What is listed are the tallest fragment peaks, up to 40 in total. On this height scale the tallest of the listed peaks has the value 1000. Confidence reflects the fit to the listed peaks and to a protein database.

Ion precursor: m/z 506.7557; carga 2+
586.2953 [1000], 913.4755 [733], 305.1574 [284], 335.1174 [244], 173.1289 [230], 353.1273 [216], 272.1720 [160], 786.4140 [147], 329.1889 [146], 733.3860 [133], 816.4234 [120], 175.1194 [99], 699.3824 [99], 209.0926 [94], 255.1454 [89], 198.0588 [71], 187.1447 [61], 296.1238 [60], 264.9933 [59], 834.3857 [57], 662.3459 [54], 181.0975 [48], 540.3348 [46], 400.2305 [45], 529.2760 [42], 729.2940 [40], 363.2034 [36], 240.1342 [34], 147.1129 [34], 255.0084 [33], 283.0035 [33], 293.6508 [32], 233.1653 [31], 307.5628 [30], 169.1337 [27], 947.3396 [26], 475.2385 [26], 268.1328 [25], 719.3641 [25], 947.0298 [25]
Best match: EPSLGEQPR (confidence 99%)
Modifications: none | Chemical formula: C42H69N13O16 | Calculated monoisotopic mass: 1011.4985 Da | Precursor mass error: -1.7 ppm | Backbone bonds with an ion: 7 of 8 | Taxon: Mus musculus
Annotation:
586.2953,y5
272.1720,y2
786.4140,y7
175.1194,y1
699.3824,y6
209.0926,b2-H2O
255.1454,y2-NH3
296.1238,b3-H2O
400.2305,y3
529.2760,y4
293.6508,y5²⁺

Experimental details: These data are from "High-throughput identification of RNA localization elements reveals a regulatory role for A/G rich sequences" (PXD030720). Sampled organism(s): Mus musculus. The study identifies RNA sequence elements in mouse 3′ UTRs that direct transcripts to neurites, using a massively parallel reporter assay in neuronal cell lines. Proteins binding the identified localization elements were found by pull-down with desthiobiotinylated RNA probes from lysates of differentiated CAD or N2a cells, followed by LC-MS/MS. The enzyme used for digestion was trypsin. Instrument: Q Exactive HF. These are deconvoluted peaks, so an ion of higher charge, the precursor included, can appear at its 1+ m/z.